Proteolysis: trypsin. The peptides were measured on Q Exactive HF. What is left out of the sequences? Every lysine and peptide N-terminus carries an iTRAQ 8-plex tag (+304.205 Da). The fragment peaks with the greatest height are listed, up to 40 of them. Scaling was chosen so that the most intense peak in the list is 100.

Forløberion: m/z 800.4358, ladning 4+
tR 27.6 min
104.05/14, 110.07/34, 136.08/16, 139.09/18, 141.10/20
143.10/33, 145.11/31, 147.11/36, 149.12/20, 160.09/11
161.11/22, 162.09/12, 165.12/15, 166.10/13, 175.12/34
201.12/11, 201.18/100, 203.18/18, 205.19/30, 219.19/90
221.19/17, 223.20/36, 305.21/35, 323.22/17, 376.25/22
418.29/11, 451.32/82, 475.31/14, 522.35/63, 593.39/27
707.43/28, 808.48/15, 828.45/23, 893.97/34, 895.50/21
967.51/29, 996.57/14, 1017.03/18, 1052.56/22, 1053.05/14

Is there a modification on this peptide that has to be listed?
No, none.

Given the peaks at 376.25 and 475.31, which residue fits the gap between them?
The spacing comes out at 99.06. That corresponds to valine (V), residue mass 99.07.

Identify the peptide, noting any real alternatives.
* AVTTGKMDENMFVAVTSTNAAK (99%)

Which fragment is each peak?
104.05 M immonium
305.21 cleaved tag
376.25 b1
451.32 y1
475.31 b2
522.35 y2
593.39 y3
707.43 y4
808.48 y5
828.45 b10++
893.97 b11++
895.50 y6
967.51 b12++
996.57 y7
1017.03 b13++
1052.56 b14++

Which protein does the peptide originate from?
Dihydropyrimidinase like 3 (A0A3Q1GHY4), residues 369 to 390.

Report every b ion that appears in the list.
b1, b2, b10, b11, b12, b13 and b14.

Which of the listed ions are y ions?
y1, y2, y3, y4, y5, y6 and y7.

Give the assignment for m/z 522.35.
mz=522.35; ion=y2; description=the last 2 residues (AK), charge 1+